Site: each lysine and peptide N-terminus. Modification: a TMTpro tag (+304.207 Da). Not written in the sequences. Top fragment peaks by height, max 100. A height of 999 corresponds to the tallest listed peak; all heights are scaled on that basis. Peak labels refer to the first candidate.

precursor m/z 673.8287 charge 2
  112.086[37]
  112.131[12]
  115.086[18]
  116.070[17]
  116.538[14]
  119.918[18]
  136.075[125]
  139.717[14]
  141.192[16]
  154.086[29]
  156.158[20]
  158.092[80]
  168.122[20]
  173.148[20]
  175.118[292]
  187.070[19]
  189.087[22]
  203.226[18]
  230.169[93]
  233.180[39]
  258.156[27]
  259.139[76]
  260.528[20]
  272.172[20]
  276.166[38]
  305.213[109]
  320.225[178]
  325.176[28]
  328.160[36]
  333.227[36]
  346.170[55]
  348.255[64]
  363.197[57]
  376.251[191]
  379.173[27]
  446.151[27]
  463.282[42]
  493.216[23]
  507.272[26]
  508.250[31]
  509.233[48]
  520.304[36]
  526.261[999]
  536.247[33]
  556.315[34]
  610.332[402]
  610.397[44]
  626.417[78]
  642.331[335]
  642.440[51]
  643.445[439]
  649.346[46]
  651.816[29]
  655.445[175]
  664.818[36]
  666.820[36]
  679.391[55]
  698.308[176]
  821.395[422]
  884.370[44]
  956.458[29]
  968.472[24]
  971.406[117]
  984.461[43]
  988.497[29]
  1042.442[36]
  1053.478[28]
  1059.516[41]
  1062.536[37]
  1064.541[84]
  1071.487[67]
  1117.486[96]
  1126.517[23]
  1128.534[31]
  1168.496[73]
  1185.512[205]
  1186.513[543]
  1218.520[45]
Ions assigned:
* 175.118 = y1+
* 276.166 = y2+
* 363.197 = y3+
* 526.261 = y4+
* 698.308 = y6+
* 884.370 = y8+
* 971.406 = y9+
* 376.251 = b1+
* 463.282 = b2+
* 520.304 = b3+
* 649.346 = b4+
* 821.395 = b6+
* 984.461 = b7+
* 1071.487 = b8+
* 158.092 = y1-NH3+
* 258.156 = y2-H2O+
* 259.139 = y2-NH3+
* 346.170 = y3-NH3+
* 508.250 = y4-H2O+
* 509.233 = y4-NH3+
* 1053.478 = b8-H2O+
* 348.255 = a1+
* 956.458 = a7+
* 664.818 = p-H2O++
* 187.070 = GE internal
* 189.087 = ST internal
* 112.086 = imm(R-NH3)
* 136.075 = imm(Y)
* 305.213 = cleaved tag
First choice: ASGEGDYSTR
Est. probability: 99%
Alternative assignments: none
Calculated monoisotopic mass: 1345.6435 Da
Mass error: -0.5 ppm
Cleavages seen: 8 of 9
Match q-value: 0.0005
Source protein: Prolyl 4-hydroxylase subunit alpha-1 (P4ha1, Q60715)
Residues: 490-499
Organism: Mus musculus
Precursor neutral mass: 1345.643 Da
Peptide ends: one end was not made by the enzyme
Stretches of unproven order: G5-D6

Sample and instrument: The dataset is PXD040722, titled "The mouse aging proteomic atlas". Material from Mus musculus was analysed. Proteomic atlas of aging across eight mouse tissues (aorta, brain, heart, kidney, liver, lung, gastrocnemius muscle, abdominal skin) from male mice aged 6, 15, 24 and 30 months, with 4 biological replicates per age. Whole-tissue lysates and, for five tissues, a low-soluble protein-enriched fraction were analysed with TMT16plex labelling, so each multiplexed run combines all ages. Sample conditions: strain: C57BL/6J; genotype: wild type; mixed in run: ages 6, 15, 24 and 30 months. Proteins were subjected to digestion with trypsin. Acquisition instrument: Orbitrap Fusion Lumos.